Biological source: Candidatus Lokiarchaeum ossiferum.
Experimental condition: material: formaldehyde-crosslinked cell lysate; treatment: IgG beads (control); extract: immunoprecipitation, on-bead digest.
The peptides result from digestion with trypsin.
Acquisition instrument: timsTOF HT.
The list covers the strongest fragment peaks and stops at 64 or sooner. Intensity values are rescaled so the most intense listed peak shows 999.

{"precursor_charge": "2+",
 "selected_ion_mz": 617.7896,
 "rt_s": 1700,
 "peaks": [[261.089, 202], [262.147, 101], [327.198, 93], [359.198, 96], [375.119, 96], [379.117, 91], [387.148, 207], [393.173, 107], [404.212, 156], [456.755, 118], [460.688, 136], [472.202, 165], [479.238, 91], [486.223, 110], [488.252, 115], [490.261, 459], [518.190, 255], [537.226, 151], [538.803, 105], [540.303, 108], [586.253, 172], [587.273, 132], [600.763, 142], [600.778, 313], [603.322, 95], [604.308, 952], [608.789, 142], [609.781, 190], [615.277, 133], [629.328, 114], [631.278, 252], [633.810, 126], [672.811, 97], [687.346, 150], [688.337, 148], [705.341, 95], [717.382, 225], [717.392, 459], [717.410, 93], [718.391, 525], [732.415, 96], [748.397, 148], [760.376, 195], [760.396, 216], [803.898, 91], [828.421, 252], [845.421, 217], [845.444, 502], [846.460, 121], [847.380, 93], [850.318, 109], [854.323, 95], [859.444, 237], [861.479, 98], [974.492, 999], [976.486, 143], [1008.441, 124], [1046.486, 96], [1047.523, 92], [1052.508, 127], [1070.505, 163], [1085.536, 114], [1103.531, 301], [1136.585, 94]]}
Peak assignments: 262.147 = y2, 490.261 = y4, 604.308 = y5, 717.392 = y6, 359.198 = y6++, 845.444 = y7, 974.492 = y8, 1103.531 = y9, 261.089 = b2, 518.190 = b4, 631.278 = b5, 587.273 = y5-NH3, 828.421 = y7-NH3, 479.238 = y8-NH3++, 1085.536 = y9-H2O, 608.789 = p-H2O++, 387.148 = EEQ internal
Top candidate: MEEQLNDISR (99%)
Mods: none
Precursor error: -1.1 ppm
Explained intensity: 45%
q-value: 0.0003
From protein: Chromosome partition protein Smc (NEF87_002809, A0ABY6HSN6)
Location: 1-10
Neutral mass: 1233.565 Da